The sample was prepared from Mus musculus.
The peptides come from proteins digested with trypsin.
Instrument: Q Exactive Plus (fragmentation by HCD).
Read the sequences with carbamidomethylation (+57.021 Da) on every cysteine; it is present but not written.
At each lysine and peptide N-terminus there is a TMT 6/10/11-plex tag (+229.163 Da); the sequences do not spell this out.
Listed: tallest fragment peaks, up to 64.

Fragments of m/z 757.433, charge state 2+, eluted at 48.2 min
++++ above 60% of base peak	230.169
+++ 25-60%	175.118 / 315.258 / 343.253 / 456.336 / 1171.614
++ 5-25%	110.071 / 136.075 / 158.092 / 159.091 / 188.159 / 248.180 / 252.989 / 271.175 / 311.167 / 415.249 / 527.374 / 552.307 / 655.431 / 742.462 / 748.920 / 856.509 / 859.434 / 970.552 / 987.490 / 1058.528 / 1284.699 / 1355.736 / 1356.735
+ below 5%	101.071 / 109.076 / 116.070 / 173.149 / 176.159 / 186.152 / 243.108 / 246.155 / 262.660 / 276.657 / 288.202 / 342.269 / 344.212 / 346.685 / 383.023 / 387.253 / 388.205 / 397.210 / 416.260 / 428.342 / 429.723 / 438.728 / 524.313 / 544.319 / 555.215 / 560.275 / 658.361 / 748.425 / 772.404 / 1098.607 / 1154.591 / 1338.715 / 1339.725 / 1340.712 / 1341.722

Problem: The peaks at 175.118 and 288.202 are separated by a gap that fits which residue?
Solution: Gap 113.084: leucine or isoleucine (L/I), residue mass 113.084.

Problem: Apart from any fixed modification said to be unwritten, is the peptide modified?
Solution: No modification to report.

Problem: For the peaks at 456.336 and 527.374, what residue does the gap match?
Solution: A residue mass of 71.037, that of alanine (A), matches the observed gap of 71.038.

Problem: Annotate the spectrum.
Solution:
y1	175.118
y2	288.202
y3	416.260
y4	544.319
y5	658.361
y6	772.404
y7	859.434
y8	987.490
y9	1058.528
y10	1171.614
b1	343.253
b2	456.336
b3	527.374
b4	655.431
b5	742.462
b6	856.509
b7	970.552
b8	1098.607
y1-NH3	158.092
y2-NH3	271.175
y10-NH3	1154.591
a1	315.258
a2	428.342
precursor-H2O++	748.425
precursor-NH3++	748.920
internal NQ	243.108
imm Q	101.071
tag ion	230.169

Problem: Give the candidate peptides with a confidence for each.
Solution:
* ILAQSNNQQLR (99%)

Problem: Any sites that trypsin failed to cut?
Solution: No.

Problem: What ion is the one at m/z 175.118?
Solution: Identity of m/z 175.118: y1 - the last residue (R), charge 1+.